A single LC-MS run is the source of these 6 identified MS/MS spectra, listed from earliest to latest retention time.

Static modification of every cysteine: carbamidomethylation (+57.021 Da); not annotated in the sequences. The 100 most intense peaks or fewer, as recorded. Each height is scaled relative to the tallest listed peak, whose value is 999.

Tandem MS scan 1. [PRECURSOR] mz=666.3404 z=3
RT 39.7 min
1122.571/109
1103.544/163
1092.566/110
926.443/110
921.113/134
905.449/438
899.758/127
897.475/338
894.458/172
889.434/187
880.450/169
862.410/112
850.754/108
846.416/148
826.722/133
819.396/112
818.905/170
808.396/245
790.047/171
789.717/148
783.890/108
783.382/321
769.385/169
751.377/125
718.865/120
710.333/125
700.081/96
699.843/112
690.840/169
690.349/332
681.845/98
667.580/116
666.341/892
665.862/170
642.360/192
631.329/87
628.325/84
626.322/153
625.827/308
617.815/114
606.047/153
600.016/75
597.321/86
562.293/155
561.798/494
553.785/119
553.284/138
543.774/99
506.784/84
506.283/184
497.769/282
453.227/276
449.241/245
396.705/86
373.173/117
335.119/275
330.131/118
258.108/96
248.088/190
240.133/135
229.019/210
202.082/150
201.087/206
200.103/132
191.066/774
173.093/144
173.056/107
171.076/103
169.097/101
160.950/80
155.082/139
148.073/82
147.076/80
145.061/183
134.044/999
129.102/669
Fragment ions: 751.377: y6; 808.396: y7 +G; 905.449: y8 +P; 453.227: y8++; 1103.544: y10 +PT; 894.458: b9; 1092.566: b11 +PT; 819.396: b16++; 543.774: y10-NH3++; 926.443: y18-NH3++; 240.133: b5-NH3++; 666.341: p+++
Leading candidate: KAPAQTPAEPTPGYEVGQR (0.90)
Theoretical neutral mass: 1996.0014 Da
Backbone bonds with an ion: 5 of 18
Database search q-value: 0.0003
Another precursor seems to contribute: KEDLRPSAPQQEGEASKEKEEVAEEAQSGGD, 5+, precursor 666.51. Ions: 134.044: y1; 191.066: y2; 248.088: y3; 335.119: y4; 373.173: b3; 642.360: b5; 897.475: b8

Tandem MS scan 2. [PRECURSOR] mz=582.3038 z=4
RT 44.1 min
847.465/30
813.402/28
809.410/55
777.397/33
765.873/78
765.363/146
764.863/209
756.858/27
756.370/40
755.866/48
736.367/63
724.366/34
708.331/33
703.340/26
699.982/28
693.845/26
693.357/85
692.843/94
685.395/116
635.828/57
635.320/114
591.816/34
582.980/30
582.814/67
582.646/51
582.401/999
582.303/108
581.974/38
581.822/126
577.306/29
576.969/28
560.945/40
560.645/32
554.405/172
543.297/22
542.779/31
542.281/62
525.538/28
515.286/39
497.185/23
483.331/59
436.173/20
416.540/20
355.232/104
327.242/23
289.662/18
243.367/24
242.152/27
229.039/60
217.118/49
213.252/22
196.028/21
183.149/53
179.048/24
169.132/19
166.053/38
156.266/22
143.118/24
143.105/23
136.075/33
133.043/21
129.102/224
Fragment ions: 542.281: y9++; 591.816: y10++ +V; 635.320: y11++ +S; 692.843: y12++ +D; 736.367: y13++ +S; 764.863: y14++ +G; 515.286: b5; 685.395: b7 +IG; 755.866: y14-H2O++; 693.357: b14-H2O++; 582.303: p++++; 133.043: immonium C(cam); 542.779: y9++ isotope; 756.370: y14-H2O++ isotope; 765.363: y14++ isotope
Leading candidate: KVTADIGLGSDSVCARPSSHRI (0.90)
Theoretical neutral mass: 2325.1859 Da
Backbone bonds with an ion: 8 of 21
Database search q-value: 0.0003

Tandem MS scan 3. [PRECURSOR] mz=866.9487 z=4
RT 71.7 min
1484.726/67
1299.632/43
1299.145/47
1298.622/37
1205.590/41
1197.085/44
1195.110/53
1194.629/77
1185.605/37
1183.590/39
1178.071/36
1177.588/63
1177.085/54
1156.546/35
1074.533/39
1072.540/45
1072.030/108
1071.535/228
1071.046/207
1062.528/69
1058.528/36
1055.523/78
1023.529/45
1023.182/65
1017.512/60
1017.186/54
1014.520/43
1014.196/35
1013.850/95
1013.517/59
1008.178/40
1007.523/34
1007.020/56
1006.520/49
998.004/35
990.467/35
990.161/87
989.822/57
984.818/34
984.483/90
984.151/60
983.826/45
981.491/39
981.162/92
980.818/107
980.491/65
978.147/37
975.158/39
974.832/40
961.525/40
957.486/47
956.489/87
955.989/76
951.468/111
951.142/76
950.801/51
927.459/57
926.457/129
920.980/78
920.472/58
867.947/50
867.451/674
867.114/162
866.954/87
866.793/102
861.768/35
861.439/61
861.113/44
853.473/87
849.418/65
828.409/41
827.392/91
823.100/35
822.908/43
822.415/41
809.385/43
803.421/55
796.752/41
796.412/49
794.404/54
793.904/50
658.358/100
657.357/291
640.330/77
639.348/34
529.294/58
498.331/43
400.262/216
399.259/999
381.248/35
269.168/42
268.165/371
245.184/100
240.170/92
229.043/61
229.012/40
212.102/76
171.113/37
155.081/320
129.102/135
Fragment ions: 245.184: y2 +LL; 399.259: y4 +PG; 498.331: y5 +V; 529.294: b5; 657.357: b6 +Q; 853.473: b8 +PV; 1055.523: b10 +SD; 793.904: b15++; 822.415: b16++ +G; 920.472: b18++ +PV; 955.989: b19++ +A; 1006.520: b20++ +T; 1071.046: b21++ +E; 1177.085: b23++ +PD; 1298.622: b25++ +KD; 989.822: b29+++; 381.248: y4-H2O; 639.348: b6-H2O; 640.330: b6-NH3; 1062.528: b21-NH3++; 866.954: p++++; 155.081: internal GP; 171.113: internal VA; 268.165: internal PVA; 269.168: internal PVA isotope; 400.262: y4 isotope; 658.358: b6 isotope; 794.404: b15++ isotope; 920.980: b18++ isotope; 956.489: b19++ isotope; 990.161: b29+++ isotope; 1007.020: b20++ isotope; 1007.523: b20++ 2nd isotope; 1177.588: b23++ isotope
Leading candidate: KESLAQPVSDSSKTQGPVATEPDKDQGSVVPGLL (0.99)
Theoretical neutral mass: 3463.7682 Da
Backbone bonds with an ion: 15 of 33
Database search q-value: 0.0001

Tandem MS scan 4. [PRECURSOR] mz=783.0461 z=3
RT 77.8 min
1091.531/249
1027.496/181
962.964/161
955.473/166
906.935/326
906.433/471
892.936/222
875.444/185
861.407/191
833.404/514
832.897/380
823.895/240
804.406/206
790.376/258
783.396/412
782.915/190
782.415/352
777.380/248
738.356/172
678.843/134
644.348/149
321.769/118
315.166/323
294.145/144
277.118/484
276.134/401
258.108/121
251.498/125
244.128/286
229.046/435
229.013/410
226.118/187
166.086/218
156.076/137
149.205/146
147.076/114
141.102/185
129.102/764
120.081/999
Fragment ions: 166.086: y1 +F; 294.145: y2 +Q; 790.376: b8; 861.407: b9 +A; 832.897: b18++; 906.433: b19++ +F; 1027.496: b21++ +LE; 1091.531: b22++ +Q; 276.134: y2-H2O; 277.118: y2-NH3; 823.895: b18-H2O++; 258.108: internal EQ; 120.081: immonium F; 833.404: b18++ isotope; 906.935: b19++ isotope
Leading candidate: KGFGDVGEAKGGSTTGSQFLEQF (0.90)
Theoretical neutral mass: 2346.1128 Da
Backbone bonds with an ion: 6 of 22
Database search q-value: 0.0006

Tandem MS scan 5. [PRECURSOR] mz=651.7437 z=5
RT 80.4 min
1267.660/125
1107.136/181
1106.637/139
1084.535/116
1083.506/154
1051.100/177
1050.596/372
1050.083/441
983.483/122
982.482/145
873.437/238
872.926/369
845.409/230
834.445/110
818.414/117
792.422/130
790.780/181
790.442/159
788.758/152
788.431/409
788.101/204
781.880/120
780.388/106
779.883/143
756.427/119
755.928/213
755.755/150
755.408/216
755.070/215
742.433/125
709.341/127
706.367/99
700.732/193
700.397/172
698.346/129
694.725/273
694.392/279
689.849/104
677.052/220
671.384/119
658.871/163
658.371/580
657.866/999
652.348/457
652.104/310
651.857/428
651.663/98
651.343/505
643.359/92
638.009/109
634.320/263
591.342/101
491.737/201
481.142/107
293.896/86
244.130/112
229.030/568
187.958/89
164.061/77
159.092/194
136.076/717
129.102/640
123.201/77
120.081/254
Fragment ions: 845.409: y7; 982.482: y8 +H; 491.737: y8++; 1083.506: y9 +T; 1267.660: y11 +AL; 634.320: y11++; 698.346: y12++ +Q; 779.883: y13++ +Y; 872.926: y14++ +W; 818.414: y20+++; 657.866: b11++; 755.928: b13++ +PV; 689.849: y12-NH3++; 671.384: b6-H2O; 120.081: immonium F; 136.076: immonium Y; 159.092: immonium W; 658.371: b11++ isotope; 658.871: b11++ 2nd isotope; 756.427: b13++ isotope; 780.388: y13++ isotope; 983.483: y8 isotope
Leading candidate: KAIFQTIQNRNPVWYQALTHGLNEEQR (0.90)
Theoretical neutral mass: 3253.6745 Da
Backbone bonds with an ion: 9 of 26
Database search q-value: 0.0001

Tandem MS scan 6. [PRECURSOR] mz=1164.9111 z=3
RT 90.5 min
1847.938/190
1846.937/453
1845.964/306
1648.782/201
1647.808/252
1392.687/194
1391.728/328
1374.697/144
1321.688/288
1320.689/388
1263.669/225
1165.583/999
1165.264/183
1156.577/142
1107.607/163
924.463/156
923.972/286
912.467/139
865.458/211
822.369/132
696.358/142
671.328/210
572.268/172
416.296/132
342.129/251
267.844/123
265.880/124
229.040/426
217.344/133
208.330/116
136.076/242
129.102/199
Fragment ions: 416.296: y3 +RKI; 865.458: y7; 1263.669: y11; 1320.689: y12 +G; 1391.728: y13 +A; 696.358: y13++; 1845.964: y17; 572.268: b5; 671.328: b6 +V; 912.467: b8 +QI; 1647.808: b14; 1374.697: y13-NH3; 342.129: internal PED; 136.076: immonium Y; 1321.688: y12 isotope
Leading candidate: KNDVDVQIDQESYLPEDIAGGVEIYNGDRKI (0.90)
Theoretical neutral mass: 3491.7056 Da
Backbone bonds with an ion: 9 of 30
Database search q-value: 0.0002

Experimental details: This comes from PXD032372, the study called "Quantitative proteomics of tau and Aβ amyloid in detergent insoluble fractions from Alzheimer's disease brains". The sample derives from Homo sapiens. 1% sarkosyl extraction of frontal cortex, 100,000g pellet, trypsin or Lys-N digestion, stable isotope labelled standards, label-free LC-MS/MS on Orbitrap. Enzyme: Lys-N. The mass spectrometer used was Orbitrap Eclipse, with HCD as the fragmentation method.